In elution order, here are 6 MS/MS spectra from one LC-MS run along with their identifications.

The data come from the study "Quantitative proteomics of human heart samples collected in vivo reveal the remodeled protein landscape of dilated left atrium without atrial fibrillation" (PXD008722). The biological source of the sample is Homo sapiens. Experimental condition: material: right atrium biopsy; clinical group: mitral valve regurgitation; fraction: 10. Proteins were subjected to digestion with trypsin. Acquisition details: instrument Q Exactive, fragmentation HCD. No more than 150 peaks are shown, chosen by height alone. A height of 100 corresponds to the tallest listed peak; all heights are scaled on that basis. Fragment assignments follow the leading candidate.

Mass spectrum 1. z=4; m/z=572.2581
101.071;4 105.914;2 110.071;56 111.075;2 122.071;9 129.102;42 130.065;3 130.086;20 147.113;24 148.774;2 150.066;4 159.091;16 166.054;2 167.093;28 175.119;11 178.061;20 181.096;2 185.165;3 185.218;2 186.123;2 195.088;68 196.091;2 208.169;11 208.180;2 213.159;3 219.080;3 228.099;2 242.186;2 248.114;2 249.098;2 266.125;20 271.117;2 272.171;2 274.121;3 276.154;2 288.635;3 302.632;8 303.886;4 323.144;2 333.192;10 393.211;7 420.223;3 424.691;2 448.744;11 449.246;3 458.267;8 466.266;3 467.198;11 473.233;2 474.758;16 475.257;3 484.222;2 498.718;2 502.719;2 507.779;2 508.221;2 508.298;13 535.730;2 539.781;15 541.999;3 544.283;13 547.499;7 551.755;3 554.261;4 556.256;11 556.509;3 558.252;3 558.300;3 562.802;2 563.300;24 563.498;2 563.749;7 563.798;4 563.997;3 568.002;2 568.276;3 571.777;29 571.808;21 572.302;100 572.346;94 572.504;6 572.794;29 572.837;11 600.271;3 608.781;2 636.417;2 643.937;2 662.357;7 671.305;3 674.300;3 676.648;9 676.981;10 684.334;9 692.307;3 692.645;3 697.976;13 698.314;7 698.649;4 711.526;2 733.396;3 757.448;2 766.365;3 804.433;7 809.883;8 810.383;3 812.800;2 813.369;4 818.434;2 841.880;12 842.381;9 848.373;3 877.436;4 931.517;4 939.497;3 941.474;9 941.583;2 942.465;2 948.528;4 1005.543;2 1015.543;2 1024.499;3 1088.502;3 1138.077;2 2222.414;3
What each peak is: {"101.071": "imm. Q", "110.071": "imm. H", "111.075": "imm. H isotope", "129.102": "y(1)-H2O", "130.086": "y(1)-NH3", "147.113": "y(1)", "159.091": "imm. W", "167.093": "a(2)", "195.088": "b(2)", "196.091": "b(2) isotope", "248.114": "b(3)-H2O", "266.125": "b(3)", "302.632": "b(7)++", "323.144": "b(4)", "333.192": "y(2)", "420.223": "y(3)", "467.198": "b(6)", "508.221": "int. NQHQ", "535.730": "b(11)++", "556.256": "parent-CH4SO++++", "556.509": "parent-CH4SO++++ isotope", "568.002": "parent-NH3++++", "600.271": "y(9)-NH3++", "608.781": "y(9)++", "674.300": "y(17)+++", "684.334": "y(5)", "697.976": "y(18)+++", "698.314": "y(18)+++ isotope", "698.649": "y(18)+++ 2nd isotope", "809.883": "y(13)-CH4SO++", "810.383": "y(13)-CH4SO++ isotope", "813.369": "y(6)", "841.880": "y(13)++", "842.381": "y(13)++ isotope", "941.474": "y(7)", "1088.502": "y(8)"}
What it could be:
1. GHAGGSHSNQHQM[+15.9949]KEYTSWK | almost certain
Mods: oxidation on M13 | Molecular formula: C96H140N32O32S | Precursor error: +0.0 ppm | Share of listed intensity explained: 39% | Bonds covered: 13 of 19 | Order taken from the database: G1-H2, G5-S6, S8-H11, Y16-T17

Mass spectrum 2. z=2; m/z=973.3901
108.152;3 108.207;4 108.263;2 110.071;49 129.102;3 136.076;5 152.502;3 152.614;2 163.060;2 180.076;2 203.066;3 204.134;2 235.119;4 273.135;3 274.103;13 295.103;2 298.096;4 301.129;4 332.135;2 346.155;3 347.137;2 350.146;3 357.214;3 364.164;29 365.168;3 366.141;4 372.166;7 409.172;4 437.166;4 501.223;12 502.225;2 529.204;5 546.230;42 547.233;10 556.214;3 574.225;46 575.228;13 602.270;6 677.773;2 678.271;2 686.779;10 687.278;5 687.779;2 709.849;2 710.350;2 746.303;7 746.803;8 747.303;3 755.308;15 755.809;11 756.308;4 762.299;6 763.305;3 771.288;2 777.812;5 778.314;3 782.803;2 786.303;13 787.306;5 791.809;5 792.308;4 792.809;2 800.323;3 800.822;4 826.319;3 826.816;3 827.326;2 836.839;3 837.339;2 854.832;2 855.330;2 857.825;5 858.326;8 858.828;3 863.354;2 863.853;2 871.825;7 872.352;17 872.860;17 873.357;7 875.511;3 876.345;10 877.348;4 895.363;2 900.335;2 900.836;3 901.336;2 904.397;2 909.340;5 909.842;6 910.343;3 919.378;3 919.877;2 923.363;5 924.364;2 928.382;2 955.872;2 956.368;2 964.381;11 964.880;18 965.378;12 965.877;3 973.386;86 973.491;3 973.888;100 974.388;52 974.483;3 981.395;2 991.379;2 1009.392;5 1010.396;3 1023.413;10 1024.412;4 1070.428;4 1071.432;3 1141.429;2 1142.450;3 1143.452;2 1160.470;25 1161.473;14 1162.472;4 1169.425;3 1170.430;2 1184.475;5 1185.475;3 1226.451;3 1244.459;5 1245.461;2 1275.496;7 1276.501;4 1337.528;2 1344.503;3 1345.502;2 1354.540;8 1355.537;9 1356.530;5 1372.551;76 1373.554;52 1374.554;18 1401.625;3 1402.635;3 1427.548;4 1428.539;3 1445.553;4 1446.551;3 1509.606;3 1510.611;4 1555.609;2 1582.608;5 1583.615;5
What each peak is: {"110.071": "imm. H", "129.102": "y(1)-H2O", "136.076": "imm. Y", "203.066": "b(2)", "204.134": "y(2)", "235.119": "int. HP", "273.135": "int. YH-CO", "274.103": "b(3)", "298.096": "int. HC[+57.0215]", "301.129": "int. YH", "346.155": "y(3)-H2O", "347.137": "y(3)-NH3", "350.146": "int. HPD", "364.164": "y(3)", "365.168": "y(3) isotope", "372.166": "int. AYH", "409.172": "a(4)", "437.166": "b(4)", "501.223": "y(4)", "502.225": "y(4) isotope", "546.230": "a(5)", "547.233": "a(5) isotope", "556.214": "b(5)-H2O", "574.225": "b(5)", "575.228": "b(5) isotope", "602.270": "y(5)", "677.773": "y(11)-H2O++", "678.271": "y(11)-NH3++", "686.779": "y(11)++", "687.278": "y(11)++ isotope", "687.779": "y(11)++ 2nd isotope", "746.303": "y(12)-H2O++", "746.803": "y(12)-H2O++ isotope", "747.303": "y(12)-H2O++ 2nd isotope", "755.308": "y(12)++", "755.809": "y(12)++ isotope", "756.308": "y(12)++ 2nd isotope", "762.299": "y(6)", "763.305": "y(6) isotope", "771.288": "int. PDHFNC[+57.0215]", "782.803": "b(13)-H2O++", "786.303": "b(7)", "787.306": "b(7) isotope", "791.809": "b(13)++", "792.308": "b(13)++ isotope", "792.809": "b(13)++ 2nd isotope", "836.839": "y(13)++", "837.339": "y(13)++ isotope", "858.326": "y(7)-H2O", "863.354": "y(14)-H2O++", "863.853": "y(14)-H2O++ isotope", "871.825": "b(14)++", "872.352": "y(14)++", "872.860": "y(14)++ isotope", "873.357": "y(14)++ 2nd isotope", "876.345": "y(7)", "877.348": "y(7) isotope", "895.363": "a(8)", "900.335": "b(15)++", "900.836": "b(15)++ isotope", "901.336": "b(15)++ 2nd isotope", "923.363": "b(8)", "924.364": "b(8) isotope", "964.381": "parent-H2O++", "964.880": "parent-NH3++", "965.378": "parent-NH3++ isotope", "965.877": "parent-NH3++ 2nd isotope", "973.386": "parent++", "973.888": "parent++ isotope", "974.388": "parent++ 2nd isotope", "1023.413": "y(8)", "1024.412": "y(8) isotope", "1070.428": "b(9)", "1071.432": "b(9) isotope", "1160.470": "y(9)", "1161.473": "y(9) isotope", "1162.472": "y(9) 2nd isotope", "1184.475": "b(10)", "1185.475": "b(10) isotope", "1275.496": "y(10)", "1276.501": "y(10) isotope", "1344.503": "b(11)", "1345.502": "b(11) isotope", "1354.540": "y(11)-H2O", "1355.537": "y(11)-H2O isotope", "1356.530": "y(11)-H2O 2nd isotope", "1372.551": "y(11)", "1373.554": "y(11) isotope", "1374.554": "y(11) 2nd isotope", "1427.548": "b(12)-H2O", "1428.539": "b(12)-H2O isotope", "1445.553": "b(12)", "1446.551": "b(12) isotope", "1509.606": "y(12)", "1510.611": "y(12) isotope", "1582.608": "b(13)", "1583.615": "b(13) isotope"}
What it could be:
1. SDAYHPDHFNC[+57.0215]THC[+57.0215]GK | almost certain
Mods: carbamidomethylation on C11 and carbamidomethylation on C14 | Molecular formula: C81H112N26O27S2 | Precursor error: +1.3 ppm | Share of listed intensity explained: 87% | Bonds covered: 14 of 15 | Order taken from the database: S1-D2

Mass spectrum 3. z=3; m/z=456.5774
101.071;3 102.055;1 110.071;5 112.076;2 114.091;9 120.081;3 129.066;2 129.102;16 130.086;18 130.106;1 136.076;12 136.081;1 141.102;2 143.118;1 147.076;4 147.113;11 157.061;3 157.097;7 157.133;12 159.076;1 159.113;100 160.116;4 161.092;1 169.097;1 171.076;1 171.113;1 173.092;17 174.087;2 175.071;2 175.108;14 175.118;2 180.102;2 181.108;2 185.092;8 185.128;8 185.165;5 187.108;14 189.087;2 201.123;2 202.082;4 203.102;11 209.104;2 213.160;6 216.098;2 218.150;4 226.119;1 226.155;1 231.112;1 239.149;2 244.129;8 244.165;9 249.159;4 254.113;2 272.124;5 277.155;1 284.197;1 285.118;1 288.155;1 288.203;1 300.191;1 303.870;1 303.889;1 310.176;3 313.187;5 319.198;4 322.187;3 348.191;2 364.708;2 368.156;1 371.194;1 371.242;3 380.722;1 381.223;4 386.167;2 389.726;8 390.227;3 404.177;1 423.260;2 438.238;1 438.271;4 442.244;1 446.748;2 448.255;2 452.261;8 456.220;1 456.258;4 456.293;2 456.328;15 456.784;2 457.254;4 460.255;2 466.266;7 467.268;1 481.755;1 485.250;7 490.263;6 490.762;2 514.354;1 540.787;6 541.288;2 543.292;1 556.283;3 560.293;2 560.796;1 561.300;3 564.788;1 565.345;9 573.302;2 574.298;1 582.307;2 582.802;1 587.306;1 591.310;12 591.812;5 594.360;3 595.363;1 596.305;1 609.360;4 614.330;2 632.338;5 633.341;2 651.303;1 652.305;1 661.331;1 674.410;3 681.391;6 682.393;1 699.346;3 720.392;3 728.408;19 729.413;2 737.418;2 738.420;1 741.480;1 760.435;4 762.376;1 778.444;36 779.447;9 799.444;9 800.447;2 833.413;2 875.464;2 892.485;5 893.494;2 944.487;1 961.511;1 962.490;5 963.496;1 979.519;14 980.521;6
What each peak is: {"120.081": "imm. F", "129.102": "y(1)-H2O", "130.086": "y(1)-NH3", "130.106": "y(1)-H2O isotope", "147.113": "y(1)", "157.097": "int. PS-CO", "159.113": "a(2)", "160.116": "a(2) isotope", "161.092": "int. TS-CO", "169.097": "b(2)-H2O", "171.076": "int. TS-H2O", "173.092": "int. TA", "174.087": "int. SN-CO", "175.108": "int. TT-CO", "185.092": "int. PS", "187.108": "b(2)", "189.087": "int. TS", "201.123": "y(2)-NH3", "202.082": "int. SN", "203.102": "int. TT", "218.150": "y(2)", "288.155": "b(3)", "313.187": "int. PSK", "319.198": "y(3)", "371.194": "b(4)-H2O", "380.722": "y(7)-H2O++", "386.167": "int. SNPS", "389.726": "y(7)++", "390.227": "y(7)++ isotope", "404.177": "int. TTSN", "438.238": "y(8)-NH3++", "446.748": "y(8)++", "448.255": "y(4)-H2O", "460.255": "int. PSKF", "466.266": "y(4)", "467.268": "y(4) isotope", "481.755": "y(9)-NH3++", "490.263": "y(9)++", "490.762": "y(9)++ isotope", "540.787": "y(10)++", "541.288": "y(10)++ isotope", "561.300": "int. PSKFT", "582.307": "y(11)-H2O++", "582.802": "y(11)-NH3++", "591.310": "y(11)++", "591.812": "y(11)++ isotope", "594.360": "y(5)", "595.363": "y(5) isotope", "632.338": "y(12)-NH3++", "681.391": "y(6)", "682.393": "y(6) isotope", "760.435": "y(7)-H2O", "778.444": "y(7)", "779.447": "y(7) isotope", "875.464": "y(8)-NH3", "892.485": "y(8)", "893.494": "y(8) isotope", "961.511": "y(9)-H2O", "962.490": "y(9)-NH3", "963.496": "y(9)-NH3 isotope", "979.519": "y(9)", "980.521": "y(9) isotope"}
What it could be:
1. SVTTSNPSKFTAK | almost certain
Mods: none | Molecular formula: C59H98N16O21 | Precursor error: +0.8 ppm | Share of listed intensity explained: 61% | Bonds covered: 11 of 12 | Order taken from the database: S1-V2

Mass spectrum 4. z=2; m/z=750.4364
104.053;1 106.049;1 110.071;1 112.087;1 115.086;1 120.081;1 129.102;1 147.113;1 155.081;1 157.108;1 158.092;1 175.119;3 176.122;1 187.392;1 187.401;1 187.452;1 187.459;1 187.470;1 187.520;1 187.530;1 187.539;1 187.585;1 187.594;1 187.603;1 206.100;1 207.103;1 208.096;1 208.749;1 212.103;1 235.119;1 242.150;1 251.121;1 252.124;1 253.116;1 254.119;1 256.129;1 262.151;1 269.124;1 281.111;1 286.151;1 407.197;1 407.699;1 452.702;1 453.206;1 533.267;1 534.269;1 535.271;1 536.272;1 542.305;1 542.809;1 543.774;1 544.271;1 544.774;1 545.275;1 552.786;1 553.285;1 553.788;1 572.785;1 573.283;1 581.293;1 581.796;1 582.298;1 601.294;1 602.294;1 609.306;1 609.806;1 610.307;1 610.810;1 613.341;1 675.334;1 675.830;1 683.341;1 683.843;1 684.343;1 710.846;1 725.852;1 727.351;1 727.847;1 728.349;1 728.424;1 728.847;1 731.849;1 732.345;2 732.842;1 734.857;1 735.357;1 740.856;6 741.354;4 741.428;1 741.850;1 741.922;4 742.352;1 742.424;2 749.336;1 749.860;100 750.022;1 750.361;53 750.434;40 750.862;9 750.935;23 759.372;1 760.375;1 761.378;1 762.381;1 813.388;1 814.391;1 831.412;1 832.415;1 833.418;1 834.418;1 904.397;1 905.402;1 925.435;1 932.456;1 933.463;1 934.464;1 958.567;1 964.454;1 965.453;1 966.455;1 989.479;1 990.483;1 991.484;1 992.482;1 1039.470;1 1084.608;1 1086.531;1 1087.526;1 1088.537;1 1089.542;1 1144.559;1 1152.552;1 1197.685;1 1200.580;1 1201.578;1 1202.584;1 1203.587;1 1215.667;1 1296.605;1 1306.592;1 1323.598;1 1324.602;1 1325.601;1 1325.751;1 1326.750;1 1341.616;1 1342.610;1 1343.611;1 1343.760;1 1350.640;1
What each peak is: {"112.087": "imm. R-NH3", "157.108": "y(1)-H2O", "158.092": "y(1)-NH3", "175.119": "y(1)", "176.122": "y(1) isotope", "286.151": "y(2)-NH3", "542.305": "b(4)", "613.341": "b(5)", "741.428": "parent-H2O++", "741.922": "parent-NH3++", "742.424": "parent-NH3++ isotope", "750.434": "parent++", "750.935": "parent++ isotope", "958.567": "y(9)", "1084.608": "b(10)", "1197.685": "b(11)", "1215.667": "y(11)", "1325.751": "b(12)", "1326.750": "b(12) isotope", "1343.760": "y(12)"}
What it could be:
1. RKQEAVSATIIQR | almost certain
Mods: none | Molecular formula: C63H114N22O20 | Precursor error: +0.2 ppm | Share of listed intensity explained: 25% | Bonds covered: 7 of 12 | Order taken from the database: Q3-E4, V6-I10

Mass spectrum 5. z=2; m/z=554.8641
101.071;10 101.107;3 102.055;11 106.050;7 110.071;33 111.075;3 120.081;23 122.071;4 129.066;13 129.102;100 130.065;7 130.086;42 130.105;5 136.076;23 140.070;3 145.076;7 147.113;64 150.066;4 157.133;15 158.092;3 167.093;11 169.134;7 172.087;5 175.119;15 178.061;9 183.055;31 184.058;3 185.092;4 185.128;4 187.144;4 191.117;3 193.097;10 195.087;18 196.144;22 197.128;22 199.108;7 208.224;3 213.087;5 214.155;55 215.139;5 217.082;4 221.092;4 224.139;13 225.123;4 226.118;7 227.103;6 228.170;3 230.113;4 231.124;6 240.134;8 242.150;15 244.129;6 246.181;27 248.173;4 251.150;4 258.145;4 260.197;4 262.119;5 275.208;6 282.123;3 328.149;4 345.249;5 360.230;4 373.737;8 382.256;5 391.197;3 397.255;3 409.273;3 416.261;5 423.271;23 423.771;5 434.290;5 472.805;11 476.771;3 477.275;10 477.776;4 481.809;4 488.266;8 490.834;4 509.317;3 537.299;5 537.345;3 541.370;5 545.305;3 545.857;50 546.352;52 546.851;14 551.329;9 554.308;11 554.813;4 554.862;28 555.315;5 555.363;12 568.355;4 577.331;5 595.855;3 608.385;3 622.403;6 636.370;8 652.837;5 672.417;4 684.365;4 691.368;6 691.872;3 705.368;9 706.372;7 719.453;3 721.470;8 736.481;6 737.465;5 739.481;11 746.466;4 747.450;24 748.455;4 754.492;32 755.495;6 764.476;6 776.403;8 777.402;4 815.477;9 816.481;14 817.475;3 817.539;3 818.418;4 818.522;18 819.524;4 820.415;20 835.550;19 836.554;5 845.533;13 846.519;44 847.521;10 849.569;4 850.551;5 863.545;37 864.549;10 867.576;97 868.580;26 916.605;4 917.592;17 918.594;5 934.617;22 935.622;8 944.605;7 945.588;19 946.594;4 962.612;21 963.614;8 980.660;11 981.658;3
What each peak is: {"101.071": "a(1)", "101.107": "imm. K", "129.102": "y(1)-H2O", "130.086": "y(1)-NH3", "130.105": "y(1)-H2O isotope", "147.113": "y(1)", "169.134": "int. PV-CO", "197.128": "int. PV", "214.155": "a(2)", "224.139": "b(2)-H2O", "225.123": "b(2)-NH3", "228.170": "y(2)-H2O", "242.150": "b(2)", "246.181": "y(2)", "345.249": "y(3)", "373.737": "b(7)-H2O++", "423.271": "b(8)-H2O++", "423.771": "b(8)-H2O++ isotope", "434.290": "y(8)++", "472.805": "b(9)-H2O++", "481.809": "b(9)++", "490.834": "y(9)++", "541.370": "y(5)", "545.857": "parent-H2O++", "546.352": "parent-NH3++", "546.851": "parent-NH3++ isotope", "551.329": "b(5)-NH3", "554.862": "parent++", "555.363": "parent++ isotope", "568.355": "b(5)", "736.481": "a(7)", "737.465": "y(7)-NH3", "746.466": "b(7)-H2O", "747.450": "b(7)-NH3", "748.455": "b(7)-NH3 isotope", "754.492": "y(7)", "755.495": "y(7) isotope", "764.476": "b(7)", "835.550": "a(8)", "836.554": "a(8) isotope", "845.533": "b(8)-H2O", "846.519": "b(8)-NH3", "847.521": "b(8)-NH3 isotope", "850.551": "y(8)-NH3", "863.545": "b(8)", "864.549": "b(8) isotope", "867.576": "y(8)", "868.580": "y(8) isotope", "934.617": "a(9)", "935.622": "a(9) isotope", "944.605": "b(9)-H2O", "945.588": "b(9)-NH3", "946.594": "b(9)-NH3 isotope", "962.612": "b(9)", "963.614": "b(9) isotope", "980.660": "y(9)", "981.658": "y(9) isotope"}
What it could be:
1. QIIGRPVVVK | almost certain
Mods: none | Molecular formula: C51H93N15O12 | Precursor error: +0.8 ppm | Share of listed intensity explained: 61% | Bonds covered: 7 of 9 | Order taken from the database: G4-R5, P6-V7

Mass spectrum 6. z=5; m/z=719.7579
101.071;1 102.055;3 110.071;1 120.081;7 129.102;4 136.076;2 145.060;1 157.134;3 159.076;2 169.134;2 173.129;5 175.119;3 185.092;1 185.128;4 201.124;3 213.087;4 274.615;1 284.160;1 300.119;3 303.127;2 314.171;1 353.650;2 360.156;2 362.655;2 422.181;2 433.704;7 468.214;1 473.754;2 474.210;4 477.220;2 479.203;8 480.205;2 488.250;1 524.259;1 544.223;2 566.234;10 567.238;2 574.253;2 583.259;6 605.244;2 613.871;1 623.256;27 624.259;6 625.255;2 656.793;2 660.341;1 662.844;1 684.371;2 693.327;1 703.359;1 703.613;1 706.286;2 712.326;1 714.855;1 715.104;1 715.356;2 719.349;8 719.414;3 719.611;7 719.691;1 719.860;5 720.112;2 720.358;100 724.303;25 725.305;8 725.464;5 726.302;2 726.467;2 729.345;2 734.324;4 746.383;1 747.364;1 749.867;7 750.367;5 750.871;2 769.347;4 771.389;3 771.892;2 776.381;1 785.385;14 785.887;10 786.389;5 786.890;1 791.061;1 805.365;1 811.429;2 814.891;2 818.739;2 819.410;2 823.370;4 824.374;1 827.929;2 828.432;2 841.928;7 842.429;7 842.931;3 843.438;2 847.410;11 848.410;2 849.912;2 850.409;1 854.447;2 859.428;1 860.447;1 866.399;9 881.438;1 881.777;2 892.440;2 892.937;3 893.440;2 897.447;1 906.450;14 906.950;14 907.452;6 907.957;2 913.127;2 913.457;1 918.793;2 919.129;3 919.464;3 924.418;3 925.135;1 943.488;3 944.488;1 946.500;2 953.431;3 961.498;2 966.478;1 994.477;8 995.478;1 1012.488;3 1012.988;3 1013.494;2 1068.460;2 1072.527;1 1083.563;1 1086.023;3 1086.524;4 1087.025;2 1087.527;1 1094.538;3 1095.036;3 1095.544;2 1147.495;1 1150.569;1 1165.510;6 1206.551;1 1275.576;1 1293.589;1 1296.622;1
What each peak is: {"102.055": "imm. E", "120.081": "imm. F", "145.060": "int. GS", "157.134": "a(2)", "159.076": "int. TG", "173.129": "int. SI-CO", "175.119": "y(1)", "185.092": "int. PD-CO", "185.128": "b(2)", "201.124": "int. SI", "213.087": "int. PD", "274.615": "y(5)-H2O++", "303.127": "y(6)-H2O++", "314.171": "b(3)", "353.650": "y(7)-H2O++", "360.156": "int. PDF", "362.655": "y(7)++", "422.181": "y(3)", "479.203": "y(4)", "480.205": "y(4) isotope", "488.250": "int. PDFK", "544.223": "b(5)", "566.234": "y(5)", "567.238": "y(5) isotope", "605.244": "y(6)-H2O", "623.256": "y(6)", "624.259": "y(6) isotope", "724.303": "y(7)", "725.305": "y(7) isotope", "726.302": "y(7) 2nd isotope", "729.345": "b(7)", "749.867": "b(14)++", "750.367": "b(14)++ isotope", "750.871": "b(14)++ 2nd isotope", "776.381": "b(15)-H2O++", "785.385": "b(15)++", "785.887": "b(15)++ isotope", "786.389": "b(15)++ 2nd isotope", "786.890": "b(15)++ 3rd isotope", "805.365": "y(8)-H2O", "823.370": "y(8)", "824.374": "y(8) isotope", "841.928": "b(16)++", "842.429": "b(16)++ isotope", "842.931": "b(16)++ 2nd isotope", "843.438": "b(16)++ 3rd isotope", "892.440": "y(17)++", "892.937": "y(17)++ isotope", "893.440": "y(17)++ 2nd isotope", "897.447": "b(17)-H2O++", "906.450": "b(17)++", "906.950": "b(17)++ isotope", "907.452": "b(17)++ 2nd isotope", "907.957": "b(17)++ 3rd isotope", "924.418": "y(9)", "1012.488": "b(19)++", "1012.988": "b(19)++ isotope", "1013.494": "b(19)++ 2nd isotope", "1086.023": "b(20)++", "1086.524": "b(20)++ isotope", "1087.025": "b(20)++ 2nd isotope", "1087.527": "b(20)++ 3rd isotope", "1094.538": "y(31)+++", "1296.622": "y(13)"}
What it could be:
1. IAEDDGKPRPAFSNALEPDFKATSITVTGSGSC[+57.0215]R | almost certain
Mods: carbamidomethylation on C33 | Molecular formula: C153H244N44O54S | Precursor error: +3.1 ppm | Share of listed intensity explained: 48% | Bonds covered: 19 of 33 | Order taken from the database: I1-A2, G6-K7, P8-N14, P18-D19, A22-I25, S32-C33